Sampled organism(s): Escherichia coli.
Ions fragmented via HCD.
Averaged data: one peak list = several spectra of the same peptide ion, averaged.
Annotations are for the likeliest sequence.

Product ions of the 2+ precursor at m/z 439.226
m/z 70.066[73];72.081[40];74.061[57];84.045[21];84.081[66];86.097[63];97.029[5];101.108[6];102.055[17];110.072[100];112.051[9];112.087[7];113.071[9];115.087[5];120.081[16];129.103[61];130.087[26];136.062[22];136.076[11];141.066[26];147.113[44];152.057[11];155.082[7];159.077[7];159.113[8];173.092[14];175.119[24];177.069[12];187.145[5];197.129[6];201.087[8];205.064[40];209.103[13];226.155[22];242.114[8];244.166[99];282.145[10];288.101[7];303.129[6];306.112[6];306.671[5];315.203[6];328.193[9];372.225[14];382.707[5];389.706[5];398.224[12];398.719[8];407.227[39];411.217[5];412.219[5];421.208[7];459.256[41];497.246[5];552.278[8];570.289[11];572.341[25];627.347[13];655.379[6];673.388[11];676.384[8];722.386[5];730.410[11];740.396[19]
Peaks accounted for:
- 147.113: y1+
- 244.166: y2+
- 315.203: y3+
- 372.225: y4+
- 459.256: y5+
- 572.341: y6+
- 673.388: y7+
- 730.410: y8+
- 205.064: b2+
- 306.112: b3+
- 129.103: y1-H2O+
- 130.087: y1-NH3+
- 226.155: y2-H2O+
- 655.379: y7-H2O+
- 328.193: y7-H2O++
- 141.066: b2-CH4SO+
- 242.114: b3-CH4SO+
- 288.101: b3-H2O+
- 570.289: b7-CH4SO+
- 177.069: a2+
- 407.227: p-CH4SO++
- 70.066: Imm-P
- 74.061: Imm-T
- 84.081: Imm-K-NH3
- 86.097: Imm-L/I
- 101.108: Imm-K
Candidate peptides: {"M[+15.9949]GTLSGAPK": "99%"}
Calculated monoisotopic mass: 876.4375 Da
Backbone bonds with an ion: 8 of 8
From protein: Anthranilate synthase component 1 (trpE, P00895)
Taxon: Escherichia coli
Residues the ladder does not order: none